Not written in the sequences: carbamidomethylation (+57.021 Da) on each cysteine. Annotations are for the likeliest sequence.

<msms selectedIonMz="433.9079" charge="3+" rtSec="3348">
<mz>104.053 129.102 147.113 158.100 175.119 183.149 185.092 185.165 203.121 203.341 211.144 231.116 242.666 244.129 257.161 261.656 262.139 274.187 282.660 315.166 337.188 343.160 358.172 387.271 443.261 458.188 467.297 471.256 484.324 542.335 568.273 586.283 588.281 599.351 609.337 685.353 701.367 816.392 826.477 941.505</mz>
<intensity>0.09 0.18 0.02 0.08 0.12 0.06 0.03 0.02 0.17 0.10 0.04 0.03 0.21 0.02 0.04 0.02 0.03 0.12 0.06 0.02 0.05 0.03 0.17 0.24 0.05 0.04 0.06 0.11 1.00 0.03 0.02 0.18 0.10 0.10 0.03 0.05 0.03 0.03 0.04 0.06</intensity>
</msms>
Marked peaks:
104.05	imm. M
175.12	y1
183.15	PL-CO internal
203.12	a2
211.14	PL internal
231.12	b2
242.67	y4 2+
244.13	KD internal
257.16	y2-NH3
274.19	y2
343.16	DGGI internal
358.17	KDGG internal
387.27	y3
467.30	y4-NH3
471.26	y9 2+
484.32	y4
588.28	b6
599.35	y5
701.37	b7
816.39	b8
826.48	y8
941.51	y9
Plausible peptides:
- MVKDGGIDPLVR - 0.99
Modified residues: none
Elemental formula: C56H98N16O17S
Theoretical neutral mass: 1298.7017 Da
Precursor mass error: +0.2 ppm
Matched intensity: 74%
From protein: Lactoperoxidase (LPO, P22079)
Organism: Homo sapiens
Order taken from the database: M1-V2

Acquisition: Sample: Homo sapiens. Experimental condition: material: saliva; clinical group: healthy. Protein cleavage by trypsin. Ion dissociation was performed by HCD.